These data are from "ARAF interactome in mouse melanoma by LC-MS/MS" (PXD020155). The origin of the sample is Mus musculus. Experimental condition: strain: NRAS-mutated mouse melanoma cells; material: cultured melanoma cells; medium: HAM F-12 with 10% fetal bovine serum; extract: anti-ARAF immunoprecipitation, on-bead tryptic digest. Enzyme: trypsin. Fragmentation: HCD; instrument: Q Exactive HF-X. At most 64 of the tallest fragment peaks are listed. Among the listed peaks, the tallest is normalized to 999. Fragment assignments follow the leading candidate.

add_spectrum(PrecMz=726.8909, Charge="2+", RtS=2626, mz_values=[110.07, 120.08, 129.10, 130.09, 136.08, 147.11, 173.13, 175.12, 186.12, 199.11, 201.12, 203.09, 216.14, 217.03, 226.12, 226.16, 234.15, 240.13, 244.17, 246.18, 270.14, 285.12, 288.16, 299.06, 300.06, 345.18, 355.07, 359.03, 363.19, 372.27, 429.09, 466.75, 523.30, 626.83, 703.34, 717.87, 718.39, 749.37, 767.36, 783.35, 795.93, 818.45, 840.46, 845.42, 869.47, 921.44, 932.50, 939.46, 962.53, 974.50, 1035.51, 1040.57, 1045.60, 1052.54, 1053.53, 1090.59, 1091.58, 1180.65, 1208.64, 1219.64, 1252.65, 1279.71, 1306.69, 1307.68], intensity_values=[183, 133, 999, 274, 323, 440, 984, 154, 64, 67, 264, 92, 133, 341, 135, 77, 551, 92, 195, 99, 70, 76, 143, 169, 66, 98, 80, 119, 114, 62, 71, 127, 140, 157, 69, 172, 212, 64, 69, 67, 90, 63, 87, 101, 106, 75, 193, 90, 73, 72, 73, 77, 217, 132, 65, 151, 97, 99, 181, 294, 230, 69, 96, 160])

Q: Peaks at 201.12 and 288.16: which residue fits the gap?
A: Gap of 87.04 observed, consistent with residue mass 87.03 for serine (S).

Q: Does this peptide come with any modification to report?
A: No, none to report.

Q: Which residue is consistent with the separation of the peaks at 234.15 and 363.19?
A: They sit 129.04 apart, and that matches glutamate (E) (residue mass 129.04).

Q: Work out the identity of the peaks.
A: [(147.11, "y1 +K"), (234.15, "y2 +S"), (363.19, "y3 +E"), (783.35, "y6 +YQE"), (939.46, "y7 +R"), (1052.54, "y8 +L"), (1252.65, "y10 +SL"), (626.83, "y10²⁺"), (201.12, "b2 +SI"), (288.16, "b3 +S"), (1090.59, "b9"), (1219.64, "b10 +E"), (129.10, "y1-H2O"), (130.09, "y1-NH3"), (216.14, "y2-H2O"), (345.18, "y3-H2O"), (921.44, "y7-H2O"), (1035.51, "y8-NH3"), (270.14, "b3-H2O"), (173.13, "a2"), (136.08, "Y immonium")]

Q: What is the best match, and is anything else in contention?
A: SISLLRYQEESK 99%

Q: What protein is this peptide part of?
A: Cleavage and polyadenylation specificity factor subunit 1 (Cpsf1, Q9EPU4), residues 1228 to 1239.

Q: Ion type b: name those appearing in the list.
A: b2, b3, b9 and b10.